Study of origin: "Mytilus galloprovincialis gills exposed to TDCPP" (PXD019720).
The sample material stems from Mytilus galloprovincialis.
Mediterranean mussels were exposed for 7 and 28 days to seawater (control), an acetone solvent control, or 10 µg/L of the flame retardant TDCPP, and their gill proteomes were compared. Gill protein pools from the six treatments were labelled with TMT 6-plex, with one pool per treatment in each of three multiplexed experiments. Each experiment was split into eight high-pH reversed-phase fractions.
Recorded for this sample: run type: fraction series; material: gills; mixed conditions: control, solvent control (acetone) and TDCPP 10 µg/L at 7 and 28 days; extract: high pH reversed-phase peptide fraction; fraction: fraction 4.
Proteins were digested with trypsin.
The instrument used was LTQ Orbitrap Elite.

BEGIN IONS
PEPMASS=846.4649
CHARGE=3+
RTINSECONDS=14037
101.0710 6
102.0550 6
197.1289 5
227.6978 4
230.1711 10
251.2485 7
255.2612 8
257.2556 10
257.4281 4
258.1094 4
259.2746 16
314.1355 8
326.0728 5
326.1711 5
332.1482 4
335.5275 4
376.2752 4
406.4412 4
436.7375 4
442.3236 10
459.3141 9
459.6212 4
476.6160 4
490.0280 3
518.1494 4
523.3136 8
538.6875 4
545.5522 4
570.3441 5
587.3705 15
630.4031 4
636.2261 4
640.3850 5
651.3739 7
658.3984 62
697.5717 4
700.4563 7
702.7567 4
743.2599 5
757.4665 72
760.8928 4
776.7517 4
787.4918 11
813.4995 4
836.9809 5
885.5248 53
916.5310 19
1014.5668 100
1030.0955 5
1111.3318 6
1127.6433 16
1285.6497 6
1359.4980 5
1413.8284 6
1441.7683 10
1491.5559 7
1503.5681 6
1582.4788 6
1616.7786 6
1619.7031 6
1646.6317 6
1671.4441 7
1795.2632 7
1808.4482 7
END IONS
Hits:
  [+229.1629]-LVSEVQEITETVESLQM[+15.9949]K[+229.1629], probability 99%
Modifications: a TMT 6/10/11-plex tag on the N-terminus, oxidation on M17 and a TMT 6/10/11-plex tag on K18
Monoisotopic mass: 2536.3712 Da
Error: +0.7 ppm
Intensity explained: 67%
Bonds covered: 9 of 17
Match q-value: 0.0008
Protein: Tektin (MGAL_10B026084, A0A8B6GHQ1)
Position in protein: 472-489
Organism: Mytilus galloprovincialis
Precursor neutral mass: 2536.373 Da
Ions assigned:
- 101.0710: Q immonium
- 102.0550: E immonium
- 230.1711: cleaved tag
- 258.1094: internal QE
- 314.1355: internal TET-H2O
- 332.1482: internal TET
- 376.2752: y1
- 442.3236: b2
- 459.3141: y2-CH4SO
- 523.3136: y2
- 587.3705: y3-CH4SO
- 630.4031: a4
- 640.3850: b4-H2O
- 651.3739: y3
- 658.3984: b4
- 700.4563: y4-CH4SO
- 757.4665: b5
- 787.4918: y5-CH4SO
- 885.5248: b6
- 916.5310: y6-CH4SO
- 1014.5668: b7
- 1127.6433: b8
- 1441.7683: b11-NH3